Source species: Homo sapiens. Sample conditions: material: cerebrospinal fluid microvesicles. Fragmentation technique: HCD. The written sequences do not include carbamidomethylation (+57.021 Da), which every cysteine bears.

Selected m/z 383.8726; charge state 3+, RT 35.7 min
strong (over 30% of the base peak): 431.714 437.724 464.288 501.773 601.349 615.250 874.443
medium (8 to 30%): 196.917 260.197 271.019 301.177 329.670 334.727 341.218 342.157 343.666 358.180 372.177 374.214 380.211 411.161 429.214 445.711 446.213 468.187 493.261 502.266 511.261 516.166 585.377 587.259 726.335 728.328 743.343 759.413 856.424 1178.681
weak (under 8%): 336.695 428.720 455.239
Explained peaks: y2 +LK at 260.20 | y4 +GF at 464.29 | y5 +H at 601.35 | y5 2+ at 301.18 | y6 2+ +A at 336.70 | y7 +S at 759.41 | y7 2+ at 380.21 | y8 +D at 874.44 | y8 2+ at 437.72 | y9 2+ +K at 501.77 | b6 2+ at 343.67 | b7 +G at 743.34 | b7 2+ at 372.18 | b8 2+ +F at 445.71 | y8-H2O at 856.42 | y8-H2O 2+ at 428.72 | y8-NH3 2+ at 429.21 | y9-NH3 2+ at 493.26 | HGF internal at 342.16 | DSAH internal at 411.16 | HGFL internal at 455.24
ID: FKDSAHGFLK
ID confidence: 99%
PTMs: none
Calculated monoisotopic mass: 1148.5978 Da
Mass error: -1.6 ppm
Matched intensity: 65%
Bonds covered: 8 of 9
Protein match: Serotransferrin (TF, P02787)
Location: 314-323
Measured neutral mass: 1148.596 Da
Residues whose order the peaks leave open: L9-K10